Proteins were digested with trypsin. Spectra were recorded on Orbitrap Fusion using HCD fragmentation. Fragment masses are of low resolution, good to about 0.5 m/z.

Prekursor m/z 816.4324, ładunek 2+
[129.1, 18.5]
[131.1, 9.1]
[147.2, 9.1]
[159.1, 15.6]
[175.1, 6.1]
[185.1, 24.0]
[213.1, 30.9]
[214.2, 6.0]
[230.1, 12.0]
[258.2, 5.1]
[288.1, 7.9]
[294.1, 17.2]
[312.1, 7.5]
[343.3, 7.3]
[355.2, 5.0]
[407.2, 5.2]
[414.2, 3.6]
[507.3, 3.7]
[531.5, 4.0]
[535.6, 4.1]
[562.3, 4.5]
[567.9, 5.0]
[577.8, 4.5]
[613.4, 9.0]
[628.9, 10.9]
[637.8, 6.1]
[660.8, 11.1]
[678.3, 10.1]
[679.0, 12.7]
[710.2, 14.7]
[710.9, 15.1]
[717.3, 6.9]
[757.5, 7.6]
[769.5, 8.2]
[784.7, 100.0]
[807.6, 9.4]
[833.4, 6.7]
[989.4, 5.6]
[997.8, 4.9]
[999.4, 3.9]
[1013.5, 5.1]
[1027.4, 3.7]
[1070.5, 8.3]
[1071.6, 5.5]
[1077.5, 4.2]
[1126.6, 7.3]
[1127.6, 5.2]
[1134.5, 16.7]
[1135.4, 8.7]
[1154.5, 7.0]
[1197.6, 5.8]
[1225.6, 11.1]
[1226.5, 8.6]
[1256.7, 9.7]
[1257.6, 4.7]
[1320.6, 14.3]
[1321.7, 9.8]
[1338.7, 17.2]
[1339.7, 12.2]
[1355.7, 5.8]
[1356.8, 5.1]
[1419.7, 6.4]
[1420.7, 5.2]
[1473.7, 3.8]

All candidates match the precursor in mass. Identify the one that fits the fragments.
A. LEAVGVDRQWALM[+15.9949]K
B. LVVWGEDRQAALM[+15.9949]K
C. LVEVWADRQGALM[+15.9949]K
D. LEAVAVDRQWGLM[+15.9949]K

B, namely LVVWGEDRQAALM[+15.9949]K. Matching b and y ions: 8 for A, 18 for B, 12 for C and 6 for D.

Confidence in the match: very high, 99%
Fragment annotation: y1-H2O = 129.1 | y1 = 147.2 | Imm-W = 159.1 | a2 = 185.1 | b2 = 213.1 | y2 = 294.1 | b3 = 312.1 | y3 = 407.2 | y10++ = 567.9 | b10++ = 577.8 | b11++ = 613.4 | y11++ = 660.8 | y12++ = 710.2 | precursor-H2O++ = 807.6 | y7 = 833.4 | y9 = 1077.5 | a10 = 1126.6 | y10 = 1134.5 | y10 isotope = 1135.4 | b10 = 1154.5 | a11 = 1197.6 | b11 = 1225.6 | b11 isotope = 1226.5 | y11 = 1320.6 | b12 = 1338.7 | b12 isotope = 1339.7 | y12 = 1419.7 | y12 isotope = 1420.7